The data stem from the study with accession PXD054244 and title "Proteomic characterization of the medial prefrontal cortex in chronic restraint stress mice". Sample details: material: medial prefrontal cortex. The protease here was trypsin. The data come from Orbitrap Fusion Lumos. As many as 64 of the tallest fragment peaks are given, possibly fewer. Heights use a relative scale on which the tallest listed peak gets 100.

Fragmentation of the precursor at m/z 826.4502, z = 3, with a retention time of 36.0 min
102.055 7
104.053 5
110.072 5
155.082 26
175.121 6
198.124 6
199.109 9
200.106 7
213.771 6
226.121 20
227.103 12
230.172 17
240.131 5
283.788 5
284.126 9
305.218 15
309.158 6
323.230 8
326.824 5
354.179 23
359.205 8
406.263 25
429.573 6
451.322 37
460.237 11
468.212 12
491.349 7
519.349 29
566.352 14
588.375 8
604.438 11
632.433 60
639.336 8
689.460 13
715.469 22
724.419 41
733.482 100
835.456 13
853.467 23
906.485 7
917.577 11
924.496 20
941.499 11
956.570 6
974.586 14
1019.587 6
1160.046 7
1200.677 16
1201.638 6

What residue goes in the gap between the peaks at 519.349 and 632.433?
Gap: 113.084 | Match: leucine or isoleucine (L/I) | Residue mass: 113.084

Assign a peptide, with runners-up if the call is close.
(+304.21)-TLLTPSGPEPGAQAEGTDK(+304.21)
Estimated confidence: probable

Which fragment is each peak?
102.055 = immonium E; 155.082 = GP internal; 199.109 = TP internal; 200.106 = AQ internal; 226.121 = PGA internal; 227.103 = PE internal; 284.126 = GPE internal; 305.218 = tag ion; 354.179 = PGAQ internal; 406.263 = b1; 451.322 = y1; 468.212 = PSGPE internal; 491.349 = a2; 519.349 = b2; 566.352 = y2; 604.438 = a3; 632.433 = b3; 639.336 = y10^2+; 715.469 = b4-H2O; 724.419 = y4; 733.482 = b4; 835.456 = y5-H2O; 853.467 = y5; 906.485 = y6-H2O; 917.577 = b6; 924.496 = y6; 956.570 = b7-H2O; 974.586 = b7; 1200.677 = b9

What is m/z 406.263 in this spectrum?
At m/z 406.263: b1, corresponding to the first residue (T), charge 1+.

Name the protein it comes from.
Adenylate cyclase type 8 (Adcy8, P97490), residues 1227 to 1245.

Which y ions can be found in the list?
y1, y2, y4, y5, y6 and y10.